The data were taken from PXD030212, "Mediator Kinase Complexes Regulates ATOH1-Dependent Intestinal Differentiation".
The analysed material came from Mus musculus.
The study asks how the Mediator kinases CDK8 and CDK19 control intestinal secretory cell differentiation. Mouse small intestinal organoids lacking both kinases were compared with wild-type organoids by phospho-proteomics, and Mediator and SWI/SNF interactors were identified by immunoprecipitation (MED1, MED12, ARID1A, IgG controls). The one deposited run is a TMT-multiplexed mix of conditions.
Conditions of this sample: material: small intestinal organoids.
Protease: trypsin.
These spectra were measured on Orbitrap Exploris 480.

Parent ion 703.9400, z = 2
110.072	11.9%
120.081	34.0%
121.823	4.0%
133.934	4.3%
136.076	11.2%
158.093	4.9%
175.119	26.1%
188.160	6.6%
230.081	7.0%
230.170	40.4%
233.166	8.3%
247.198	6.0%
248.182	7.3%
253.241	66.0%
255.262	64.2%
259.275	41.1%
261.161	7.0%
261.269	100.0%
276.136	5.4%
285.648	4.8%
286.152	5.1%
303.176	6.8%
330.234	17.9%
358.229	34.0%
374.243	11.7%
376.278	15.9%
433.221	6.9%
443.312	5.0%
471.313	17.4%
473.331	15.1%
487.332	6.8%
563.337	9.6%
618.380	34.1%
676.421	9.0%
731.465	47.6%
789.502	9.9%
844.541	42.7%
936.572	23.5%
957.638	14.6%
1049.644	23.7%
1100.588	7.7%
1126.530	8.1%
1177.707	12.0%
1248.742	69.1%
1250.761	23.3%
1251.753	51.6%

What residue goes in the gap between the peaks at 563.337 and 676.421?
Delta = 113.084; match: leucine or isoleucine (L/I) (residue mass 113.084).

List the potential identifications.
(tmt)-QIFILLFQR
Conf.: 0.99

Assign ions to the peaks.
{"120.08": "imm. F", "158.09": "y(1)-NH3", "175.12": "y(1)", "230.17": "intact tag", "286.15": "y(2)-NH3", "303.18": "y(2)", "330.23": "a(1)", "358.23": "b(1)", "374.24": "internal-IFI", "433.22": "y(3)-NH3", "443.31": "a(2)", "471.31": "b(2)", "563.34": "y(4)", "618.38": "b(3)", "676.42": "y(5)", "731.47": "b(4)", "789.50": "y(6)", "844.54": "b(5)", "936.57": "y(7)", "957.64": "b(6)", "1049.64": "y(8)"}

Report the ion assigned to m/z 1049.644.
m/z 1049.644: y(8), the last 8 residues (IFILLFQR), charge 1+.

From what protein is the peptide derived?
Exportin-2 (Cse1l, Q9ERK4), residues 769 to 777.

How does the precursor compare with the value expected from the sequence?
Calculated m/z 703.9397 implies an error of +0.4 ppm.

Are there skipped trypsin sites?
The peptide contains none.